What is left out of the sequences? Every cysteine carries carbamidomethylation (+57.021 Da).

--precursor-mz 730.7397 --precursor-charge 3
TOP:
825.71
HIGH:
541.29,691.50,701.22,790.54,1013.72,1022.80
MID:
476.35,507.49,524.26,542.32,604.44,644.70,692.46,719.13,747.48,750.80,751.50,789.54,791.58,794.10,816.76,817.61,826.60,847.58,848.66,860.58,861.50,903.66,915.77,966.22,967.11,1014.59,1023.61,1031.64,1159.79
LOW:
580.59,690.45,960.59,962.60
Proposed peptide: LAENLPPPEVVQIVSQDTIK (90%)
PTMs: none
Molecular formula: C98H164N24O32
Share of listed intensity explained: 77%
Backbone bonds with an ion: 10 of 19
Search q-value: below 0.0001
Residues whose order the peaks leave open: L1-L5, P6-V11
Peak identities:
mz,ion
476.35,y(4)
524.26,b(5)-NH3
541.29,b(5)
542.32,b(5) M+1
580.59,b(11)++
604.44,y(5)
644.70,b(12)++
691.50,y(6)
692.46,y(6) M+1
701.22,b(13)++
750.80,b(14)++
790.54,y(7)
791.58,y(7) M+1
794.10,b(15)++
816.76,y(15)-H2O++
825.71,y(15)++
903.66,y(8)
915.77,b(17)++
966.22,b(18)++
1013.72,y(9)-H2O or b(19)-H2O++
1022.80,b(19)++
1031.64,y(9)
1159.79,b(11)

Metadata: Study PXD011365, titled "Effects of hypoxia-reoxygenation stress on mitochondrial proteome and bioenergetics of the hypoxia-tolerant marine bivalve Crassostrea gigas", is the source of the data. The sample under study is from Magallana gigas. Protease: trypsin. The technique used to fragment the peptides was CID. Fragment tolerance: 0.5 m/z.